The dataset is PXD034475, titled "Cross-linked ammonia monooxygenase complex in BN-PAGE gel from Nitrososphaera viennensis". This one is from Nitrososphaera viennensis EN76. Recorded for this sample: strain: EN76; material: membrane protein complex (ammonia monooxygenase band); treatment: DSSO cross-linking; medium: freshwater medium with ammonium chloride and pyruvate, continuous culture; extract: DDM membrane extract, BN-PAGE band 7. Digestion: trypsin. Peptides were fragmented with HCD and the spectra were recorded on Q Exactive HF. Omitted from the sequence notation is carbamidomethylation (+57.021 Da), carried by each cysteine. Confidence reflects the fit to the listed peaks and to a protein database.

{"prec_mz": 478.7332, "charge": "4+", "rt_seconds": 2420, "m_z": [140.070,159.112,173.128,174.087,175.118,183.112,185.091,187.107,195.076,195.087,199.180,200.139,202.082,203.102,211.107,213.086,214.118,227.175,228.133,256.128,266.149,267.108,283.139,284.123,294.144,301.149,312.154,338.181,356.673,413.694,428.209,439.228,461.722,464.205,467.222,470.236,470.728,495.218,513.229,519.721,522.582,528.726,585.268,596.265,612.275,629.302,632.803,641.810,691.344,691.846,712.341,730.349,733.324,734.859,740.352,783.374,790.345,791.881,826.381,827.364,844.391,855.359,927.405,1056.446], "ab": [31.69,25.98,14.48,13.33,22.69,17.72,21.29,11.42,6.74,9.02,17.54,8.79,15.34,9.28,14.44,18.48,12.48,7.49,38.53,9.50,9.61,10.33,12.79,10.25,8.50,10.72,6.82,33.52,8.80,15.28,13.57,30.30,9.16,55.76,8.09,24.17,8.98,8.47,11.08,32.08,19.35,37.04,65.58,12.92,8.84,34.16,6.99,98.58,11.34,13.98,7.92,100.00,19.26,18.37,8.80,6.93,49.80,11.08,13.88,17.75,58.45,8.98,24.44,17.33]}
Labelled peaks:
  175.118 y1
  338.181 y2
  467.222 y3
  596.265 y4
  733.324 y5
  790.345 y6
  927.405 y7
  464.205 y7(2+)
  1056.446 y8
  528.726 y8(2+)
  585.268 y9(2+)
  641.810 y10(2+)
  428.209 y10(3+)
  691.344 y11(2+)
  734.859 y12(2+)
  791.881 y13(2+)
  519.721 y8-H2O(2+)
  632.803 y10-H2O(2+)
  783.374 y13-NH3(2+)
  213.086 b2-H2O
  312.154 b3-H2O
  513.229 b5-H2O
  203.102 a2
  159.112 internal-SV-CO
  174.087 internal-NS-CO
  187.107 internal-SV
  195.087 internal-HG
  199.180 internal-LI-CO
  202.082 internal-NS
  214.118 internal-VN
  227.175 internal-LI
  267.108 internal-EH
  283.139 internal-VNS-H2O
  301.149 internal-VNS
  691.846 y11(2+) M+1
Ranking:
1. ETVNSVLIEHGHEEYR: 0.99
PTMs: none | Chemical formula: C82H126N24O29 | Monoisotopic mass: 1910.9123 Da | Matched intensity: 57% | Order taken from the database: E1-V3